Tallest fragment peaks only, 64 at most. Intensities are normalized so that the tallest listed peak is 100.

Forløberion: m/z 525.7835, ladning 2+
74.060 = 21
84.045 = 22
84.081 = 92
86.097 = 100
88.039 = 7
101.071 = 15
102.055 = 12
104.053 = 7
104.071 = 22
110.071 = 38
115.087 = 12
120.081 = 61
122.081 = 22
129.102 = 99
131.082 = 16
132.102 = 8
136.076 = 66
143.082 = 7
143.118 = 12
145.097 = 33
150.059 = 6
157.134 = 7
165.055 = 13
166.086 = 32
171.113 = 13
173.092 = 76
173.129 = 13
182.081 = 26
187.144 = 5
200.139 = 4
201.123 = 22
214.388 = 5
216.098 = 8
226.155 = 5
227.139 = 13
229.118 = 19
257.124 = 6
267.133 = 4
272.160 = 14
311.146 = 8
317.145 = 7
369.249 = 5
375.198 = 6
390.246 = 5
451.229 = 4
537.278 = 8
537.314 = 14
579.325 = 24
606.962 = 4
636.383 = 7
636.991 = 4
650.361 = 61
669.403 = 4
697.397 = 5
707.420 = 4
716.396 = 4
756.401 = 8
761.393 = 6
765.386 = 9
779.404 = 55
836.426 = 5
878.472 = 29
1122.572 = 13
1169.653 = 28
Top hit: TAVEAGRALY
Confidence: 0.99
Modified residues: none
Error: +1.8 ppm
Intensity explained: 48%
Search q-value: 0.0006
Protein: Patatin-like phospholipase domain-containing protein 6 (PNPLA6, Q8IY17)
Position in protein: 648-657
Neutral mass: 1049.552 Da
Identified fragments: L/I immonium = 86.097 | b2 = 173.092 | Y immonium = 136.076 | y6 = 650.361 | y7 = 779.404 | a2 = 145.097 | y8 = 878.472 | y1 = 182.081 | y5 = 579.325 | int. VE-CO = 201.123 | E-H2O immonium = 84.045 | a1 = 74.060 | int. VE = 229.118 | b3 = 272.160 | int. AV = 171.113 | int. AV-CO = 143.118 | E immonium = 102.055 | b8 = 756.401 | y7-H2O = 761.393

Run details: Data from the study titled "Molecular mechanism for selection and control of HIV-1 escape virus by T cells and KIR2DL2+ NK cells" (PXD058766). Species listed for the study: Homo sapiens and Human immunodeficiency virus 1. The sample: strain: CD4.221-C*12:02; material: B lymphoblastoid cells; treatment: HIV-1 NL4-3 PolV472A infection; genotype: virus Pol V472A mutant; time: 3 days post infection; extract: HLA class I peptides (W6/32 immunoprecipitation); fraction: odd fraction pool. The spectra come from peptides that were not subjected to protease digestion. Instrument = Q Exactive HF.